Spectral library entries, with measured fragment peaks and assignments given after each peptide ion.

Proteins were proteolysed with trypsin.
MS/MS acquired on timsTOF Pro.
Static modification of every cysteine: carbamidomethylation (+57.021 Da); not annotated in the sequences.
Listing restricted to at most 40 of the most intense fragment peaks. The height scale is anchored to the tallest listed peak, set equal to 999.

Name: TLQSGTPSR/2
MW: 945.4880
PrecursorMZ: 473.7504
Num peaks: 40
187.150 20
215.143 24 b2
242.152 22 int. LQ
262.153 22 y2
299.170 17
311.135 22
312.166 15
325.185 19 b3-H2O
329.146 27
339.130 19
341.193 25 y3-H2O
342.177 196 y3-NH3
343.199 30 b3
356.156 37
357.142 42
359.204 311 y3
442.237 21 y4-H2O
460.249 50 y4
499.263 33 y5-H2O
517.272 368 y5
540.236 16
560.277 31
569.272 17
574.292 15
586.292 68 y6-H2O
587.279 23 y6-NH3
604.305 999 y6
604.450 16
605.332 23
614.289 22
671.308 19
688.338 34
696.343 40
697.323 78
714.353 366 y7-H2O
715.335 274 y7-NH3
732.363 944 y7
732.397 31
742.338 16
845.451 40 y8
Estimated probability: 99%

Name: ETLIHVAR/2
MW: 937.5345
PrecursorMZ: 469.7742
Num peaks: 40
231.098 53 b2
241.647 64 y4^2+
246.157 61 y2
280.165 58
283.213 59
298.173 151
308.180 60
326.176 79 b3-H2O
328.192 65 y3-NH3
336.158 71
345.121 45
345.224 277 y3
347.230 47
350.219 49 int. IHV
421.248 46
423.188 87
440.264 51
441.204 53
460.776 70 p-H2O^2+
466.252 54
482.282 999 y4
484.274 54
484.288 47
560.343 50
578.337 51 y5-NH3
579.342 63
595.365 416 y5
595.433 59
595.476 54
596.294 45
596.422 129
624.376 64
691.427 54 y6-NH3
708.445 275 y6
708.462 141
718.434 47
725.399 51
753.436 48
754.553 52
809.497 56 y7
Estimated probability: 99%

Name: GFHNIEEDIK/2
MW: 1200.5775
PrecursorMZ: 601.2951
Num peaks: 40
260.201 394 y2
285.134 248
312.190 159
324.154 301
341.193 450
342.158 987 b3
355.692 144
357.165 151
358.159 190 int. EDI
373.209 405
375.218 514 y3
387.132 493
410.197 193
416.217 147
428.202 153 a4
456.199 347 b4
485.183 213
499.253 743 y8^2+
570.327 172
583.257 211
583.779 237
584.253 449
698.324 242 b6
727.370 211
728.378 625 y6-H2O
728.429 148
729.353 349 y6-NH3
731.359 221
735.386 131
738.294 267
746.388 370 y6
826.341 137
841.459 133
860.430 192 y7
860.453 184
861.432 406
938.510 852
942.389 282 b8
956.457 999
1006.516 182
Estimated probability: 99%